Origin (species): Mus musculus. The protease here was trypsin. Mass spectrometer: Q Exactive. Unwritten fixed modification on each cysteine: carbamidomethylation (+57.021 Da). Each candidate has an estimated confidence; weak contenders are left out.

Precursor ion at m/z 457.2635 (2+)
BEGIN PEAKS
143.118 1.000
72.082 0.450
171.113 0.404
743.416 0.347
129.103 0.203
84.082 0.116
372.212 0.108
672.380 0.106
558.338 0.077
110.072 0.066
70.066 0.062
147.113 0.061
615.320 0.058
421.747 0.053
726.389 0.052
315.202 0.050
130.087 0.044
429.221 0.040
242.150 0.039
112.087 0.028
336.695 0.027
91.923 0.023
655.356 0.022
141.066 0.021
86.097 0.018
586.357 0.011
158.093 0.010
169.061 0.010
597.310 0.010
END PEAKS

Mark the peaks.
y1 +K = 147.113, y3 +PA = 315.202, y5 +SR = 558.338, y6 +N = 672.380, y6++ = 336.695, y7 +A = 743.416, y7++ = 372.212, y8++ +V = 421.747, b2 +AV = 171.113, b3 +A = 242.150, y1-H2O = 129.103, y1-NH3 = 130.087, y6-NH3 = 655.356, y7-NH3 = 726.389, a2 = 143.118, internal-ANSR = 429.221, imm. P = 70.066, imm. V = 72.082, imm. K-NH3 = 84.082, imm. R-NH3 = 112.087

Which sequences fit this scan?
AVANSRPAK (confidence 99%)

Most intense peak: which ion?
That peak, m/z 143.118, is a2: the first 2 residues (AV), charge 1+, minus CO.

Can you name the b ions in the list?
b2 and b3.